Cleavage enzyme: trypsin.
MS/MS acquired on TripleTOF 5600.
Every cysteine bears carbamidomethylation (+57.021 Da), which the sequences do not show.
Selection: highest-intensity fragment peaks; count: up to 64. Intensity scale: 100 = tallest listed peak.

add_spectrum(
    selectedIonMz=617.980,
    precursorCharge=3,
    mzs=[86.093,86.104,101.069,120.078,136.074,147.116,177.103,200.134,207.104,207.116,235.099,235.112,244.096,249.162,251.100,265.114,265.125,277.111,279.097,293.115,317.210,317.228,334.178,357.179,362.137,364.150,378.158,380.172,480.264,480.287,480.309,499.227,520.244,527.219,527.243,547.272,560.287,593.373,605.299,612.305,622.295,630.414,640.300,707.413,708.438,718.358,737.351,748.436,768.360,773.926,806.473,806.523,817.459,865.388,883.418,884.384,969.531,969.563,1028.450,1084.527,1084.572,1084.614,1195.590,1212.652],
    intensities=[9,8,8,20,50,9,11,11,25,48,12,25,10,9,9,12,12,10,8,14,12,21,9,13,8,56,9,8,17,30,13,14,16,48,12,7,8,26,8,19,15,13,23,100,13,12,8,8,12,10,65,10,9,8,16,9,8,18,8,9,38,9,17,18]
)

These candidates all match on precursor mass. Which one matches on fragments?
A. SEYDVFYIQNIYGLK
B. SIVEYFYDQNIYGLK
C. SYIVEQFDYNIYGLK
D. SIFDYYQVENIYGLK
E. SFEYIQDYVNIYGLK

Option E. Matched b and y ions by option: 3 for A, 3 for B, 4 for C, 3 for D and 11 for E.

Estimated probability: 99%
Peak assignments:
m/z 707.41: y6+
m/z 806.47: y7+
m/z 364.15: b3+
m/z 136.07: immonium Y
m/z 207.12: a2+
m/z 527.22: b4+
m/z 1084.57: y9+
m/z 480.29: y4+
m/z 593.37: y5+
m/z 235.11: b2+
m/z 640.30: b5+
m/z 120.08: immonium F
m/z 612.31: p-NH3+++
m/z 1195.59: y10-NH3+
m/z 520.24: internal YIQD
m/z 622.30: b5-H2O+
m/z 293.12: internal EY
m/z 357.18: internal IQD
m/z 768.36: b6+
m/z 334.18: internal IYG
m/z 1028.45: b8-H2O+
m/z 279.10: internal DY
m/z 865.39: b7-H2O+
m/z 969.53: y8+